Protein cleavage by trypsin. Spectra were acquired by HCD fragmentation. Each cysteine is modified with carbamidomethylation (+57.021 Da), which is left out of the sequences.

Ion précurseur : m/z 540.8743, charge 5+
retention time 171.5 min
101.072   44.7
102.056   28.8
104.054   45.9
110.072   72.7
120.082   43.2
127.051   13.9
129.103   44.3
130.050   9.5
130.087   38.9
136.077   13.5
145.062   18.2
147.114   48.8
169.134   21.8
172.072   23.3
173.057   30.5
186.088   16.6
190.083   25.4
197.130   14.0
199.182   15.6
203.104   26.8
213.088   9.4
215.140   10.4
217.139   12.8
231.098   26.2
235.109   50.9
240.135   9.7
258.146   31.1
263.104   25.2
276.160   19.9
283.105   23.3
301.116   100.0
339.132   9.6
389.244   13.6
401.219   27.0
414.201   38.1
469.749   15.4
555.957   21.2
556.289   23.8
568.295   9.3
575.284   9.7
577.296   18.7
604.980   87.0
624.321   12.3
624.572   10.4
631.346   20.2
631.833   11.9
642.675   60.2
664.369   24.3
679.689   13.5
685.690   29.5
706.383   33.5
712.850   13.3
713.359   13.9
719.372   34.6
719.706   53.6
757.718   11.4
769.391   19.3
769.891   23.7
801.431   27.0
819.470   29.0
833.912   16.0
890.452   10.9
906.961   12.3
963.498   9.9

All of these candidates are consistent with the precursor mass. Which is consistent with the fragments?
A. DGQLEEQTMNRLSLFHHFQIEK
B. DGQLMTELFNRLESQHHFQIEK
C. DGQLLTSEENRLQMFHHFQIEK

B

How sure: 99%
Ion assignments: 101.072 Q immonium, 102.056 E immonium, 104.054 M immonium, 110.072 H immonium, 120.082 F immonium, 129.103 y1-H2O, 130.087 y1-NH3, 145.062 a2, 147.114 y1, 173.057 b2, 186.088 GQ internal, 203.104 TE-CO internal, 213.088 TE-H2O internal, 231.098 TE internal, 258.146 y2-H2O, 276.160 y2, 283.105 b3-H2O, 301.116 b3, 389.244 y3, 401.219 y6²⁺, 414.201 b4, 469.749 y7²⁺, 555.957 y13³⁺, 556.289 y13³⁺ isotope, 568.295 y9-H2O²⁺, 577.296 y9²⁺, 604.980 y14³⁺, 642.675 y15³⁺, 664.369 y5, 685.690 y16³⁺, 719.372 y17³⁺, 719.706 y17³⁺ isotope, 801.431 y6, 906.961 y14²⁺